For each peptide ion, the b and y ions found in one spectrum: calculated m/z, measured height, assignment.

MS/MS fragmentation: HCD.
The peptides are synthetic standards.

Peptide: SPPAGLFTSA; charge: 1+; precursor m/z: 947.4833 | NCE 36
177.0870; 15 = y2 / 185.0921; 100 = b2 / 278.1347; 9 = y3 / 282.1448; 54 = b3 / 353.1819; 26 = b4 / 410.2034; 45 = b5 / 523.2875; 44 = b6 / 666.3457; 12 = y7 / 670.3559; 12 = b7 / 860.4512; 37 = y9

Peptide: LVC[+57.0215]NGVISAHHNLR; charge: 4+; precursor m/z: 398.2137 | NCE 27
175.1190; 5 = y1 / 213.1598; 4 = b2 / 270.1561; 4 = y4++ / 278.8158; 1 = y7+++ / 288.2030; 2 = y2 / 316.5105; 4 = y8+++ / 338.6855; 37 = y5++ / 373.1904; 3 = b3 / 374.2041; 16 = y6++ / 402.2459; 12 = y3 /
417.7201; 84 = y7++ / 459.8983; 1 = y12+++ / 474.2621; 100 = y8++ / 487.2333; 4 = b4 / 523.7963; 4 = y9++ / 539.3049; 40 = y4 / 544.2548; 25 = b5 / 552.3071; 5 = y10++ / 609.3286; 3 = y11++ / 643.3232; 3 = b6 /
676.3638; 8 = y5 / 689.3439; 1 = y12++ / 747.4009; 5 = y6 / 834.4329; 7 = y7 / 947.5170; 1 = y8

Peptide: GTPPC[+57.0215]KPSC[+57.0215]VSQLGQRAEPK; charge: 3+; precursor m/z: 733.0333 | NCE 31
147.1128; 13 = y1 / 159.0764; 15 = b2 / 244.1656; 100 = y2 / 373.2082; 5 = y3 / 641.3076; 5 = b6 / 778.8961; 37 = y14++ / 785.4265; 34 = y7 / 842.9436; 15 = y15++ / 922.9589; 18 = y16++ / 971.4853; 90 = y17++ /
977.4671; 43 = b18++ / 1020.0117; 51 = y18++ / 1113.6011; 15 = y10

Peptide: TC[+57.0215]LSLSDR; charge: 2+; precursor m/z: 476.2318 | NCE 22
175.1190; 4 = y1 / 262.0856; 94 = b2 / 290.1459; 2 = y2 / 345.6927; 1 = y6++ / 375.1697; 21 = b3 / 377.1779; 15 = y3 / 425.7080; 22 = y7++ / 462.2017; 6 = b4 / 490.2620; 15 = y4 / 575.2858; 1 = b5 /
577.2940; 72 = y5 / 662.3178; 1 = b6 / 690.3781; 100 = y6 / 777.3447; 1 = b7 / 850.4088; 3 = y7

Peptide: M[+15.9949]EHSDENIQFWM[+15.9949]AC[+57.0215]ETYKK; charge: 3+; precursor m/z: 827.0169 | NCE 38
147.1128; 13 = y1 / 275.2078; 21 = y2 / 373.1265; 16 = b6++ / 414.1442; 18 = b3 / 430.1480; 15 = b7++ / 438.2711; 14 = y3 / 486.6900; 7 = b8++ / 501.1762; 7 = b4 / 539.3188; 17 = y4 / 616.2031; 17 = b5 /
668.3614; 9 = y5 / 745.2457; 25 = b6 / 828.3920; 16 = y6 / 859.2887; 100 = b7 / 899.4291; 27 = y7 / 972.3727; 29 = b8 / 1046.4645; 8 = y8 / 1100.4313; 14 = b9 / 1232.5438; 6 = y9 / 1247.4998; 6 = b10 /
1379.6123; 3 = y10